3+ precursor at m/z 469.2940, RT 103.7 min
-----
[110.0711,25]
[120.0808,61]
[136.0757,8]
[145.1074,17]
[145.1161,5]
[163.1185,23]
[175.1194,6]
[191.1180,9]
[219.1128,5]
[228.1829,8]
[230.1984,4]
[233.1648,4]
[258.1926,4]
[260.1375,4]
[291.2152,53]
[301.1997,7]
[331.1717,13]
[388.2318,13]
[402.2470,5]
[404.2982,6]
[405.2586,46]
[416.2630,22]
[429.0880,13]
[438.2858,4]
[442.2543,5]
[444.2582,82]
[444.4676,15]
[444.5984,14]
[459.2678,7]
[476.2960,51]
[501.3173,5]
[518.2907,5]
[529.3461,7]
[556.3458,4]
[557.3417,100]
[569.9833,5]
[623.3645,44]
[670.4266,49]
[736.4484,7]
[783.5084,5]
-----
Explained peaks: 291.2152 is y1 +K[+144.1021], 405.2586 is y2 +N, 476.2960 is y3 +A, 623.3645 is y4 +F, 736.4484 is y5 +I, 260.1375 is b1 +[+144.1021]-D, 331.1717 is b2 +A, 444.2582 is b3 +L, 557.3417 is b4 +L, 670.4266 is b5 +L, 783.5084 is b6 +I, 388.2318 is y2-NH3, 459.2678 is y3-NH3, 416.2630 is a3, 529.3461 is a4, 191.1180 is internal FA-CO, 219.1128 is internal FA, 120.0808 is imm F
Possible sequences:
1) [+144.1021]-DALLLIFANK[+144.1021] (about even)
2) [+144.1021]-DAIILIFANK[+144.1021] (about even)
The I/L forms fit the peaks equally well.
Measured neutral mass: 1404.860 Da

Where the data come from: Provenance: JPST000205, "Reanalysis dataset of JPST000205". Material from Homo sapiens was analysed. Peptides were generated by digestion with trypsin. Source instrument: LTQ Orbitrap Velos.